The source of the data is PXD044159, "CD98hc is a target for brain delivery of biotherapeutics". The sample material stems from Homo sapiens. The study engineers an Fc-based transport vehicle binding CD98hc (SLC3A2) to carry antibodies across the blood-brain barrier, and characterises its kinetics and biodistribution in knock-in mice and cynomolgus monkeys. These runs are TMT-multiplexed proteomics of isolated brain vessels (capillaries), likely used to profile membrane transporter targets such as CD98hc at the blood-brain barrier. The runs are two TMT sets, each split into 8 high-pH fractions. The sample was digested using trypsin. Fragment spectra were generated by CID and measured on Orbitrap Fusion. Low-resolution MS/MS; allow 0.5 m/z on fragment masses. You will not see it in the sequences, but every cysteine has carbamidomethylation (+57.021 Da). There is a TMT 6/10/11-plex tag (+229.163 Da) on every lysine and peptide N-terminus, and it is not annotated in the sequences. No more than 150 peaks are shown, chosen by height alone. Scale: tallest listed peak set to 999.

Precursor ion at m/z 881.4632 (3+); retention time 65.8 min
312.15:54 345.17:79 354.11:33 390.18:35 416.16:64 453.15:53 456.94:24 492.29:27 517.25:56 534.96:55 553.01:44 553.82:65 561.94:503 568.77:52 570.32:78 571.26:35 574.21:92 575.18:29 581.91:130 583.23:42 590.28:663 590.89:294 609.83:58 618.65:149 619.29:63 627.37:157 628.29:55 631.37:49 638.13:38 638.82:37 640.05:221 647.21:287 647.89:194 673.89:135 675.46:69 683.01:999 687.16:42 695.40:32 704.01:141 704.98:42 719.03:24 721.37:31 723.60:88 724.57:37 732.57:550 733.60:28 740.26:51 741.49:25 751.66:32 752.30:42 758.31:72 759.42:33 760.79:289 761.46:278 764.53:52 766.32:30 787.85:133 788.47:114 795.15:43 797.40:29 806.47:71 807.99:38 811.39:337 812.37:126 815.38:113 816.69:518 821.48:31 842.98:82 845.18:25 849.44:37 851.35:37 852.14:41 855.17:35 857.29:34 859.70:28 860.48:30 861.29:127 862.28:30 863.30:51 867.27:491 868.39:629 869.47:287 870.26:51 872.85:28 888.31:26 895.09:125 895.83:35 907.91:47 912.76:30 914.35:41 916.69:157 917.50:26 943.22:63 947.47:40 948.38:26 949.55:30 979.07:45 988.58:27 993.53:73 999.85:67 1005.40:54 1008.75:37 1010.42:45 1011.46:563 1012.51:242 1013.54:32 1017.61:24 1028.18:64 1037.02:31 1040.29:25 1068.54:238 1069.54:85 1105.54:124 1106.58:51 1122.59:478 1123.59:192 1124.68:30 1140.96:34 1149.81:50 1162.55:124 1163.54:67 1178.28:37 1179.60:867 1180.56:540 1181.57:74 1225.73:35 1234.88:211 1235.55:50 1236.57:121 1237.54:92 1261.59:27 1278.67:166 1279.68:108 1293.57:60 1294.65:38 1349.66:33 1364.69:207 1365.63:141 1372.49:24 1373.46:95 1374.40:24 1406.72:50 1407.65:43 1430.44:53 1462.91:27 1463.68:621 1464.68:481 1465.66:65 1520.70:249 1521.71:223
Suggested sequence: GETGPSGPVGPAGAVGPR(cit)GPSGPQGIR
Confidence: 0.90
Mods: citrullination on R18
From protein: Collagen alpha-2(I) chain (COL1A2, P08123)
Protein positions: 979-1005
Species: Homo sapiens
Precursor neutral mass: 2641.368 Da
Order not shown by the fragments: G1-E2, P5-S6, P8-V9, P11-A12, P17-R18, P20-S21, P23-Q24, G25-I26
Matched peaks: b14++ (683.01) | y12+ (1179.60) | y12++ (590.28) | y9+ (868.39) | b15+ (1463.68) | b9+ (1011.46) | b15++ (732.57) | y12+ isotope (1180.56) | y18++ (816.69) | y11++ (561.94) | b15+ isotope (1464.68) | y11+ (1122.59) | y8+ (811.39) | b16++ (760.79) | b13++ (647.21) | y9+ isotope (869.47) | b16+ (1520.70) | b9+ isotope (1012.51) | b10+ (1068.54) | b16+ isotope (1521.71) | y13++ (640.05) | b26++ (1234.88) | b14+ (1364.69) | y11+ isotope (1123.59) | y13+ (1278.67) | y6+ (627.37) | b19++ (916.69) | y15++ (704.01) | b14+ isotope (1365.63) | b14-H2O++ (673.89) | y17++ (787.85) | y8+ isotope (812.37) | y12-NH3+ (1162.55) | b12+ (1236.57) | b7+ (815.38) | y13+ isotope (1279.68) | b4+ (574.21) | b12+ isotope (1237.54) | b15-H2O++ (723.60) | b10+ isotope (1069.54) | y3+ (345.17) | y5+ (570.32) | b6+ (758.31) | y12-NH3+ isotope (1163.54) | b2+ (416.16) | b13+ (1293.57) | b3+ (517.25) | y6+ isotope (628.29) | y15+ (1406.72) | y15+ isotope (1407.65) | b13+ isotope (1294.65) | y5+ isotope (571.26) | y14+ (1349.66) | b6+ isotope (759.42) | b22++ (1037.02) | b4+ isotope (575.18)